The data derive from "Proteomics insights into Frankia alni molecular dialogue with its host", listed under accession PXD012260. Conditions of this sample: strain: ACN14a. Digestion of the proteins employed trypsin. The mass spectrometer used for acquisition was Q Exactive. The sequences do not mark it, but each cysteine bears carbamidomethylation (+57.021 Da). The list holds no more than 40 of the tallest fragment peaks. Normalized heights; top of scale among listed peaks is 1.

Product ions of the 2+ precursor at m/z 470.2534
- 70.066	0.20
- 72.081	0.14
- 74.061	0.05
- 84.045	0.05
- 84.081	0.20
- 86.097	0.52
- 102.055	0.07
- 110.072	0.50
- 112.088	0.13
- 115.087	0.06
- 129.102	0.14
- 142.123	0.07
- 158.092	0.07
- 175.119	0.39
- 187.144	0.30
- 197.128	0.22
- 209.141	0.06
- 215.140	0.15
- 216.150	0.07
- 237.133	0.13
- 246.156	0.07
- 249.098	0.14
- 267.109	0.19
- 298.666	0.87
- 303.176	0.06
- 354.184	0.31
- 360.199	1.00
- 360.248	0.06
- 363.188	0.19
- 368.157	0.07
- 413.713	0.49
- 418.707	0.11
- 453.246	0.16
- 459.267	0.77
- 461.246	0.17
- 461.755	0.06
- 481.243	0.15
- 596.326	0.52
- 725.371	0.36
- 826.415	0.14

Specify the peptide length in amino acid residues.
9 residues long.

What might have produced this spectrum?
{"LTEHVGGAR": 0.99}

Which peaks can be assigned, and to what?
immonium V = 72.08 | immonium T = 74.06 | immonium E-H2O = 84.05 | immonium L/I = 86.10 | immonium E = 102.06 | immonium H = 110.07 | immonium R-NH3 = 112.09 | y(1)-NH3 = 158.09 | y(1) = 175.12 | a(2) = 187.14 | b(2)-H2O = 197.13 | internal-HV-CO = 209.14 | b(2) = 215.14 | internal-HV = 237.13 | y(2) = 246.16 | internal-EH-H2O = 249.10 | internal-EH = 267.11 | y(6)++ = 298.67 | y(3) = 303.18 | y(7)-H2O++ = 354.18 | y(4) = 360.20 | y(7)++ = 363.19 | internal-TEH = 368.16 | y(8)++ = 413.71 | a(4) = 453.25 | y(5) = 459.27 | p-H2O++ = 461.25 | b(4) = 481.24 | y(6) = 596.33 | y(7) = 725.37 | y(8) = 826.42

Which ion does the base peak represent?
The ion y(4) accounts for m/z 360.199: the last 4 residues (GGAR), charge 1+.